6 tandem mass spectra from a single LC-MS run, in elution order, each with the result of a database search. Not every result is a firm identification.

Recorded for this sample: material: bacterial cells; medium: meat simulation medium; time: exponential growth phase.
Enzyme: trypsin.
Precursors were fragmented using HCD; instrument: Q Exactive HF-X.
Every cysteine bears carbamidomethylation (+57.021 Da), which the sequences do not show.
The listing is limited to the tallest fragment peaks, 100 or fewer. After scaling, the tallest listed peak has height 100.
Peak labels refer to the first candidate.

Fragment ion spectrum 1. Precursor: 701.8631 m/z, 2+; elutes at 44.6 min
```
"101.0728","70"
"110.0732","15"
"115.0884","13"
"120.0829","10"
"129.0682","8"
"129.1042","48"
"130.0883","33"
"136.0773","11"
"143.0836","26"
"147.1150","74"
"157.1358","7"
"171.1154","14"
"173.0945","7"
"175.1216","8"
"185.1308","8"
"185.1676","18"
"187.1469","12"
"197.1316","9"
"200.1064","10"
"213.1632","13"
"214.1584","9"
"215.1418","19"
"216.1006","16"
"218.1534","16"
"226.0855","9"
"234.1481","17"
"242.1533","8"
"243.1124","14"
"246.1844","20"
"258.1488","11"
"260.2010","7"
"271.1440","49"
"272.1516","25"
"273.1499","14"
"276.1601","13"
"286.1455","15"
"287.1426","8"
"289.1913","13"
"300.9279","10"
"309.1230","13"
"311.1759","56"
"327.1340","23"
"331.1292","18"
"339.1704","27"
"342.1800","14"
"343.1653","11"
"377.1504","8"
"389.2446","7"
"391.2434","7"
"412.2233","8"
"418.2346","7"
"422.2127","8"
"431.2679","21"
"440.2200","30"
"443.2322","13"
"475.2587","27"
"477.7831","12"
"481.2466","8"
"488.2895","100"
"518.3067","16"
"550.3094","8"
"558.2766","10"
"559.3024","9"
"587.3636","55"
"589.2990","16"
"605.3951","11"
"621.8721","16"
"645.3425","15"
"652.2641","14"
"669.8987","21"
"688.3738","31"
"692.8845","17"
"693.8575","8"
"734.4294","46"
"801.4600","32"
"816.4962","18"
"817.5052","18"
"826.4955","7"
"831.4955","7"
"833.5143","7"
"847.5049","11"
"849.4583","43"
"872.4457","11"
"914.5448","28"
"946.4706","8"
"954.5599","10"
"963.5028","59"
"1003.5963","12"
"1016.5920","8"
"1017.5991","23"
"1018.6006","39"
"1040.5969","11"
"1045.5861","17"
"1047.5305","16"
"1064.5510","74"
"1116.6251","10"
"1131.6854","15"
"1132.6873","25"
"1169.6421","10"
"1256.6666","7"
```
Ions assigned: 101.0728 immonium Q, 120.0829 immonium F, 129.1042 y1-H2O, 130.0883 y1-NH3, 147.1150 y1, 226.0855 b3, 242.1533 int(AGI), 243.1124 int(GGQ), 246.1844 y2, 311.1759 a4, 331.1292 int(TND), 339.1704 b4, 342.1800 int(VGGQ), 377.1504 int(NDF), 412.2233 a5, 422.2127 b5-H2O, 431.2679 y4, 440.2200 b5, 488.2895 y5, 587.3636 y6, 652.2641 b7-NH3, 734.4294 y7, 849.4583 y8, 946.4706 y9-NH3, 963.5028 y9, 1047.5305 y10-NH3, 1064.5510 y10
Top hit: D[Dehydrated]AGITNDFVGGQVK
ID confidence: very likely
Other candidates: none
Elemental formula: C61H95N17O21
Calculated monoisotopic mass: 1401.6888 Da
Precursor error: +16.2 ppm
Bond coverage: 10 of 13
Protein match: Triosephosphate isomerase (tpiA, A0A1D2K0X9)

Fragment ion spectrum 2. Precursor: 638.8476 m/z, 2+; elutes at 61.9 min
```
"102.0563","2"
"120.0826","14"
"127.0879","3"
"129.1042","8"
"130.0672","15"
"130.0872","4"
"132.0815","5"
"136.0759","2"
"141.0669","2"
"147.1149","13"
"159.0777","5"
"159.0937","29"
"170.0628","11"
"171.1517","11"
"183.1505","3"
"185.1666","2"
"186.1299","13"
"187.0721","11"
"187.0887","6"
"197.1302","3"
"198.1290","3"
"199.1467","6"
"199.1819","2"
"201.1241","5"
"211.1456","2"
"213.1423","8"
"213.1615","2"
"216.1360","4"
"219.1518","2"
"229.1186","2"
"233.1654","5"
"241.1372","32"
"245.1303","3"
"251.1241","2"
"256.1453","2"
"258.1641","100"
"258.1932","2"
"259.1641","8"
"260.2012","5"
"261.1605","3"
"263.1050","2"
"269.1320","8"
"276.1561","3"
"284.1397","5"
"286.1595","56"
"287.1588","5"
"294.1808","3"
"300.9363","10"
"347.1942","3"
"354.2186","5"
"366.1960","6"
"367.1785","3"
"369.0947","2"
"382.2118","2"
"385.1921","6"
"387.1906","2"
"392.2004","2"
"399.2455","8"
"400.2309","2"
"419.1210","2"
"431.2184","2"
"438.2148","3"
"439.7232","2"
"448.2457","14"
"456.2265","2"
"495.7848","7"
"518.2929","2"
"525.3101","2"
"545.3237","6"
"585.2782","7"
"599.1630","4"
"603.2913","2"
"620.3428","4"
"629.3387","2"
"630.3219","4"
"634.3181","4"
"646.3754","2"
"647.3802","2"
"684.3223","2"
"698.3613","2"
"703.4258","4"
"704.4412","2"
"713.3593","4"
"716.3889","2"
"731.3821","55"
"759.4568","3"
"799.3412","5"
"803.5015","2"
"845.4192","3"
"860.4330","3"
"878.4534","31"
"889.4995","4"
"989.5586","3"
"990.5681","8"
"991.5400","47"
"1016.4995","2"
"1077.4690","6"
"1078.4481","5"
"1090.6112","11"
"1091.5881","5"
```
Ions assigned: 102.0563 immonium E, 120.0826 immonium F, 129.1042 y1-H2O, 130.0872 y1-NH3, 147.1149 y1, 159.0937 immonium W, 185.1666 int(VI-CO), 213.1615 int(VI), 245.1303 int(FP), 258.1641 a2, 276.1561 y2, 286.1595 b2, 347.1942 y3, 366.1960 y6^2, 385.1921 int(PWT), 399.2455 b3, 431.2184 y4-NH3, 448.2457 y4, 585.2782 int(PWTAE), 731.3821 y6, 860.4330 y7-H2O, 878.4534 y7, 991.5400 y8, 1090.6112 y9
Top hit: WVIFPWTAEK
ID confidence: near certain
Other candidates: none
Elemental formula: C65H89N13O14
Calculated monoisotopic mass: 1275.6652 Da
Precursor error: +12.1 ppm
Bond coverage: 8 of 9
Protein match: Glutamine synthetase (glnA, A0A1D2LWE1)
Specificity: one end was not made by the enzyme

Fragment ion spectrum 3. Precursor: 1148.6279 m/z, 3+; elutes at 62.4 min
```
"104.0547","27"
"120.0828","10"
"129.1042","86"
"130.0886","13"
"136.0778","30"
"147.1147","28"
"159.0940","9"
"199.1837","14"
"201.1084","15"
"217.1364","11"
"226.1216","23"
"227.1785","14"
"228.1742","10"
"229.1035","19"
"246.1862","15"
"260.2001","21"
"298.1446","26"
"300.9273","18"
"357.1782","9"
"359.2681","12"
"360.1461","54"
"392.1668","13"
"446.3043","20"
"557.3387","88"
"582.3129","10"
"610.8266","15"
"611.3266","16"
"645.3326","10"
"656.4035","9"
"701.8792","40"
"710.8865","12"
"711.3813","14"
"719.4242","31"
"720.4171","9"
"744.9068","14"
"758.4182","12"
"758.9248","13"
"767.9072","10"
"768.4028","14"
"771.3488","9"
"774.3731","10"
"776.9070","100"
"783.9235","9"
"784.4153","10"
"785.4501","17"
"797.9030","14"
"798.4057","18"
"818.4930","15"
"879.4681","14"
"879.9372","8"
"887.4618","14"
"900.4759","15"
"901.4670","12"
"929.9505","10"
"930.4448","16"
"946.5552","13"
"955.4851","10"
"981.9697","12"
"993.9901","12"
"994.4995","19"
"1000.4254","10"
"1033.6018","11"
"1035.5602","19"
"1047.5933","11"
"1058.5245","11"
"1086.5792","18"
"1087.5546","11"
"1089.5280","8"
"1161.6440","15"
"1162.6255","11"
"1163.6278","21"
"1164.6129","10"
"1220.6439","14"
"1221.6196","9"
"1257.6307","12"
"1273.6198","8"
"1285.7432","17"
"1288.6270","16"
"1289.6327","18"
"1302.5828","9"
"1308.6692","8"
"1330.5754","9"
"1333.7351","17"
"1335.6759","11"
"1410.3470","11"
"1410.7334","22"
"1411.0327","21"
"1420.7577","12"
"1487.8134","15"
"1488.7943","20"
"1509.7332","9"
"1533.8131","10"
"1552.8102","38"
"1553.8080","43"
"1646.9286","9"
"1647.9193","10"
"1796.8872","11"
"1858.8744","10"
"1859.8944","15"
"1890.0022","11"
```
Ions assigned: 104.0547 immonium M, 120.0828 immonium F, 129.1042 y1-H2O, 130.0886 y1-NH3, 147.1147 y1, 199.1837 a2, 227.1785 b2, 228.1742 y2-H2O, 246.1862 y2, 359.2681 y3, 392.1668 int(PFM[Oxidation]), 446.3043 y4, 582.3129 b11^2, 610.8266 b12^2, 611.3266 b12^2 13C, 701.8792 b14-H2O^2, 710.8865 b14^2, 719.4242 y6, 744.9068 y13-CH4SO^2, 758.4182 b15-H2O^2, 758.9248 b15-NH3^2, 767.9072 y13-H2O^2, 768.4028 y13-NH3^2, 776.9070 y13^2, 818.4930 y7, 879.4681 b8, 946.5552 y8, 1035.5602 b10, 1047.5933 y9, 1161.6440 y10, 1163.6278 b11, 1220.6439 b12, 1308.6692 y11, 1333.7351 b13, 1420.7577 b14, 1552.8102 y13, 1553.8080 y13 13C, 1646.9286 b16, 1647.9193 b16 13C, 1890.0022 b19
Top hit: ILTDIGHEGVQGLSLLGGEPFM[Oxidation]NTQVCLSLVK selected as M+2
ID confidence: very likely
Other candidates: none
Elemental formula: C151H249N39O48S2
Calculated monoisotopic mass: 3440.7684 Da
Bond coverage: 19 of 31
Protein match: Anaerobic ribonucleoside-triphosphate reductase-activating protein (nrdG, A0A1D2LJR9)

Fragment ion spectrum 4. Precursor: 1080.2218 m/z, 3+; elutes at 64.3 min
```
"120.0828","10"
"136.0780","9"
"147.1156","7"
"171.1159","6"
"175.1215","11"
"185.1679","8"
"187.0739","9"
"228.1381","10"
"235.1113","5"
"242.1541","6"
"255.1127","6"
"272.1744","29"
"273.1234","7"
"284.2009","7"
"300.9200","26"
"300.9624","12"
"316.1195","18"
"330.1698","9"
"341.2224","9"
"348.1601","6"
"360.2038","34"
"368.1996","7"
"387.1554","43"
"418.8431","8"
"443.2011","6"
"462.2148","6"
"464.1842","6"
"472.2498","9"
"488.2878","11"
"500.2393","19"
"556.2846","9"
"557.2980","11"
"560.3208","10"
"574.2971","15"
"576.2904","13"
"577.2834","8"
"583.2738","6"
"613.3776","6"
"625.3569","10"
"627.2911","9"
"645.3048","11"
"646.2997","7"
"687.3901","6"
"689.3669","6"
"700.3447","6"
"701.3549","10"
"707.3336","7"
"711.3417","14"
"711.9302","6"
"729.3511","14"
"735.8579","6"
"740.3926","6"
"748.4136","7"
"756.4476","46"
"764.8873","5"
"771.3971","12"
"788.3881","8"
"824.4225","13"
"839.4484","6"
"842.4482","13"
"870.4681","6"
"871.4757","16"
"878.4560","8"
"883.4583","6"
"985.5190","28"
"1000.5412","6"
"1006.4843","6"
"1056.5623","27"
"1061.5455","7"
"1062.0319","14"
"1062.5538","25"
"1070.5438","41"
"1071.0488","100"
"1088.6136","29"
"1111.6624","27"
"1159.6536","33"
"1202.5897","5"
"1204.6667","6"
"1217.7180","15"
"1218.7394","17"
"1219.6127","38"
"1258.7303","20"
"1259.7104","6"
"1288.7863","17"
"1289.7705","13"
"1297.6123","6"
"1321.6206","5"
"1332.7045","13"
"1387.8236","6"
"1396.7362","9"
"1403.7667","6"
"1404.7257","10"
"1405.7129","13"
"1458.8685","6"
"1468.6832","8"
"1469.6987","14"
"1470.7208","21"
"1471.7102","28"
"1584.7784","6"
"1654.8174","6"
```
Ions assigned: 136.0780 immonium Y, 175.1215 y1, 187.0739 b2, 284.2009 int(AVL), 316.1195 b3, 360.2038 y3, 387.1554 b4, 464.1842 int(YNDA), 472.2498 a5, 500.2393 b5, 560.3208 y5, 701.3549 a7, 711.3417 b7-H2O, 729.3511 b7, 756.4476 y7, 824.4225 b8-H2O, 871.4757 y8, 985.5190 y9, 1056.5623 y10, 1202.5897 y11-NH3, 1219.6127 y11, 1332.7045 y12
Top hit: DAEAIQTIYNDAVLNTTAIYANDPVTVANR selected as M+2
ID confidence: long shot
Other candidates: DAEAIQTIYNDAVLN[Deamidated]TTAIYANDPVTVANR selected as M+1, long shot; DAEAIQTIYN[Deamidated]DAVLNTTAIYANDPVTVANR selected as M+1, long shot
Either deamidation, or the instrument picked a heavier isotope.
Protein match: N-acetyltransferase (BTBSAS_220023, A0A1D2L9X4)

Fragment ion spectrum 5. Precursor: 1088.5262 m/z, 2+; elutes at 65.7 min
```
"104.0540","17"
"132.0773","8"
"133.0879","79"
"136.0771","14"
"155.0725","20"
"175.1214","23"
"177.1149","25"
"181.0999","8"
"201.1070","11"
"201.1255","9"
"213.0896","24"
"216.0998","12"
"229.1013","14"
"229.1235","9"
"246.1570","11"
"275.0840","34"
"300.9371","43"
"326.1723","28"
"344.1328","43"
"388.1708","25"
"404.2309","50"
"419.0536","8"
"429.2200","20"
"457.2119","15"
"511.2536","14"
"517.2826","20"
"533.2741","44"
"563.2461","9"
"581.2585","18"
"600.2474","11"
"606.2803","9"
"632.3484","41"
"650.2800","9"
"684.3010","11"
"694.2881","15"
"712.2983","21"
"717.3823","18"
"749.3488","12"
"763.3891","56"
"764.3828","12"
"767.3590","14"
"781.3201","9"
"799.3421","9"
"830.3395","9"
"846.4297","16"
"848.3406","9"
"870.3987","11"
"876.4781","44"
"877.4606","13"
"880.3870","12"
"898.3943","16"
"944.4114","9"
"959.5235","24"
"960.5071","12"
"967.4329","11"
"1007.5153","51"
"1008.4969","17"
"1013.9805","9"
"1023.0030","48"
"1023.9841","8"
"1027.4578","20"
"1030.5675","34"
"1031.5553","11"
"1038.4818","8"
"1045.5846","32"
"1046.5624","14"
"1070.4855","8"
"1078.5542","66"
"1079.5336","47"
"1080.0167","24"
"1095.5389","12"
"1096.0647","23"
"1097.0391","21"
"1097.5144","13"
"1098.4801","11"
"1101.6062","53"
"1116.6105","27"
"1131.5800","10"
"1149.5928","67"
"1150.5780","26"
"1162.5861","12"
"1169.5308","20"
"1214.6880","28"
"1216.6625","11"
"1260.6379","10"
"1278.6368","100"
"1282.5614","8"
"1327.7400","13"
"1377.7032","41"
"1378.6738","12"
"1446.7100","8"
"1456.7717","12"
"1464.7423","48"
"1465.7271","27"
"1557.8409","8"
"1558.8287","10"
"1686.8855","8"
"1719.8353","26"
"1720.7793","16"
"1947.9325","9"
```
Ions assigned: 104.0540 immonium M, 175.1214 y1, 201.1070 a2, 201.1255 int(DL-CO), 213.0896 int(PD), 229.1013 b2, 229.1235 int(DL), 246.1570 y2, 344.1328 b3, 404.2309 y4, 429.2200 a4, 457.2119 b4, 533.2741 y5, 632.3484 y6, 694.2881 b7-H2O, 712.2983 b7, 763.3891 y7, 781.3201 b8-H2O, 799.3421 b8, 876.4781 y8, 880.3870 b9-H2O, 1007.5153 y9, 1023.0030 y20^2, 1027.4578 b10, 1078.5542 y10, 1080.0167 parent-NH3^2, 1098.4801 b11, 1131.5800 y11-H2O, 1149.5928 y11, 1169.5308 b12, 1260.6379 y12-H2O, 1278.6368 y12, 1282.5614 b13-H2O, 1377.7032 y13, 1446.7100 y14-H2O, 1464.7423 y14, 1719.8353 y17, 1947.9325 y19
Top hit: MPDLN[Ammonia-loss]ASSVEAAMLMVEGTAR
ID confidence: likely
Other candidates: none

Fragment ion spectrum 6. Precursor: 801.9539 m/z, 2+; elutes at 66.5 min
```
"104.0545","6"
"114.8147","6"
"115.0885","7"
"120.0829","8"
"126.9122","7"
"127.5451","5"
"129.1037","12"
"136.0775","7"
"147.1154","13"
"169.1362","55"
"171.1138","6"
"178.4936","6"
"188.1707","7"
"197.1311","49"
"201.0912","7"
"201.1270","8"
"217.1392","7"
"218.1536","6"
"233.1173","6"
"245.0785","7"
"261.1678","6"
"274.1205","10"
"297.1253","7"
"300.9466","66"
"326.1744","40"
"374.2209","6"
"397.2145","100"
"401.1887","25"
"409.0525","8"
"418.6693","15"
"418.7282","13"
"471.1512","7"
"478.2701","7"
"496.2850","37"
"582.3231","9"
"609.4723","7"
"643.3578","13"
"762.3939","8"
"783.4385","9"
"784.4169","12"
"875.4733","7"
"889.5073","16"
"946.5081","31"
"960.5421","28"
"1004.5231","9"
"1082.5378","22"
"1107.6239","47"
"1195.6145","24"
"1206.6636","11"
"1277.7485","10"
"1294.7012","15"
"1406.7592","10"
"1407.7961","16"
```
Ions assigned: 120.0829 immonium F, 129.1037 y1-H2O, 147.1154 y1, 169.1362 a2, 171.1138 int(AV), 197.1311 b2, 201.0912 int(EA), 201.1270 y2-NH3, 218.1536 y2, 326.1744 b3, 397.2145 b4, 478.2701 b5-H2O, 496.2850 b5, 643.3578 b6, 889.5073 y8, 960.5421 y9, 1107.6239 y10, 1206.6636 y11, 1277.7485 y12, 1406.7592 y13
Top hit: [Delta:H(2)C(2)]-AVEAVFASIQETLAK
ID confidence: very likely
Other candidates: none
Calculated monoisotopic mass: 1601.8665 Da
Precursor error: +16.7 ppm
Bond coverage: 8 of 14
Protein match: HU family DNA-binding protein (hbs, A0A1D2JWY2)